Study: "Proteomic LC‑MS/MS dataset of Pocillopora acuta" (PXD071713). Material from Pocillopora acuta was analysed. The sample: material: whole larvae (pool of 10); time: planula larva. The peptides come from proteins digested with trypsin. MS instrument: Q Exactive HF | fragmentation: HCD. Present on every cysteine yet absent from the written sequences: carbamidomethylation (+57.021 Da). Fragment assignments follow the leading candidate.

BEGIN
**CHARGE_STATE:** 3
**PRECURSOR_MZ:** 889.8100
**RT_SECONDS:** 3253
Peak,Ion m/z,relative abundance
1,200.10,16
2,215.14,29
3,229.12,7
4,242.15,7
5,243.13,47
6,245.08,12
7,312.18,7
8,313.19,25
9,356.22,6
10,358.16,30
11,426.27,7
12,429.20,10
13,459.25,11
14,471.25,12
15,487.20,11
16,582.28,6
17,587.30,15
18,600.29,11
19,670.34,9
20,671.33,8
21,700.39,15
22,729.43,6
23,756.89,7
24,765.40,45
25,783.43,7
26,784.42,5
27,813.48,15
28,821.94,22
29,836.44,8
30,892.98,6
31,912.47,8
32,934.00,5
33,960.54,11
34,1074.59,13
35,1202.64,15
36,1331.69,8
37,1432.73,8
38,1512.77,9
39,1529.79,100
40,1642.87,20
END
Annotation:
* 312.18 = y2
* 459.25 = y3
* 587.30 = y4
* 700.39 = y5
* 813.48 = y6
* 960.54 = y7
* 1074.59 = y8
* 1202.64 = y9
* 1331.69 = y10
* 1432.73 = y11
* 1529.79 = y12
* 765.40 = y12^2
* 1642.87 = y13
* 821.94 = y13^2
* 243.13 = b2
* 356.22 = b3
* 471.25 = b4
* 600.29 = b5
* 784.42 = b7
* 912.47 = b8
* 1512.77 = y12-NH3
* 756.89 = y12-NH3^2
* 934.00 = y15-NH3^2
* 582.28 = b5-H2O
* 215.14 = a2
* 200.10 = int AQ
* 229.12 = int ID
* 242.15 = int QI
* 245.08 = int DE
* 313.19 = int LAQ
* 358.16 = int EID
* 426.27 = int LAQI
* 429.20 = int DELA
* 487.20 = int EIDE
Peptide call: LEIDELAQILPTEQNFLLQFHR [99%]
Mods: none | Calculated mass: 2666.4068 Da | Bonds covered: 18 of 21 | Order not shown by the fragments: L1-E2, L6-A7, H21-R22